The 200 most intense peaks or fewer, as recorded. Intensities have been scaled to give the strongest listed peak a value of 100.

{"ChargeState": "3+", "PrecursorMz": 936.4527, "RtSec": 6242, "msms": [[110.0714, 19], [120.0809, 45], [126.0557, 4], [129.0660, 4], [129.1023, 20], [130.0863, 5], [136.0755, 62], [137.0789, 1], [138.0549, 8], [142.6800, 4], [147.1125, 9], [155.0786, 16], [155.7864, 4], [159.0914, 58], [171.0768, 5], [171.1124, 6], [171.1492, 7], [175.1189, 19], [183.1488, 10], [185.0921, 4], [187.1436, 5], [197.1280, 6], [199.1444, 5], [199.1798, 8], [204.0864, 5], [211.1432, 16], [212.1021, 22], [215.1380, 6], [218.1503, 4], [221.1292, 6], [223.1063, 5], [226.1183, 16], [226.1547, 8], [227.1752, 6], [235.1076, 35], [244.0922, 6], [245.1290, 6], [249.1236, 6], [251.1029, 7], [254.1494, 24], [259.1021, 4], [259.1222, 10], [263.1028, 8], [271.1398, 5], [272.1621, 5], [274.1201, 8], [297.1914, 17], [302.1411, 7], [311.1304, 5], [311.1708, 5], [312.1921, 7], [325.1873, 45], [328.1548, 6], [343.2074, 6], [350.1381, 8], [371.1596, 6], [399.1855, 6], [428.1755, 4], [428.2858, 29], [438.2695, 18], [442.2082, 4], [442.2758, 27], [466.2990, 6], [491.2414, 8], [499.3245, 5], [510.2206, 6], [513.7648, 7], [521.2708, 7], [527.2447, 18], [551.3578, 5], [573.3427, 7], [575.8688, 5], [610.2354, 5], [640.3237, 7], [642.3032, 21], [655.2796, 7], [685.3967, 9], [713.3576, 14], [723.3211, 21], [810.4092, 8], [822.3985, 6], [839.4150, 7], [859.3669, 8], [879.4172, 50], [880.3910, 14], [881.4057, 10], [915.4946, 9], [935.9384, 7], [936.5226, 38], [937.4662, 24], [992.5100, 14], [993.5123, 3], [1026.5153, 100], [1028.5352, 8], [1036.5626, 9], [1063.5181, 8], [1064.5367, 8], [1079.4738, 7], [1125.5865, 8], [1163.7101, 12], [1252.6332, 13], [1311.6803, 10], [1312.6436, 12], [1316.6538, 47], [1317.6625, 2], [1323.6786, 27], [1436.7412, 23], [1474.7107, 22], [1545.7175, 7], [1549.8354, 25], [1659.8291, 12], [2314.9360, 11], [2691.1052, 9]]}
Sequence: DFSWSPTDNVLAYWVPEDKDVPAR
Estimated confidence: 0.90
PTMs: none; Error: +4.4 ppm; Explained intensity: 31%; Bond coverage: 10 of 23; Source protein: Eukaryotic translation initiation factor 3 subunit B (410100, A0A7M7R612); Taxon: Apis mellifera
Fragment annotation: 1026.5153 y9, 136.0755 immonium Y, 159.0914 immonium W, 120.0809 immonium F, 235.1076 a2, 442.2758 y4, 1474.7107 y12, 175.1189 y1, 527.2447 int PTDNV, 1311.6803 y11, 685.3967 y6, 1125.5865 y10, 350.1381 b3, 263.1028 b2, 640.3237 int PTDNVL, 513.7648 y9(2+), 343.2074 y3, 428.1755 int PTDN, 137.0789 immonium Y isotope

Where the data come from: Sample organism: Apis mellifera. The peptides result from digestion with trypsin. Instrument of acquisition: Q Exactive.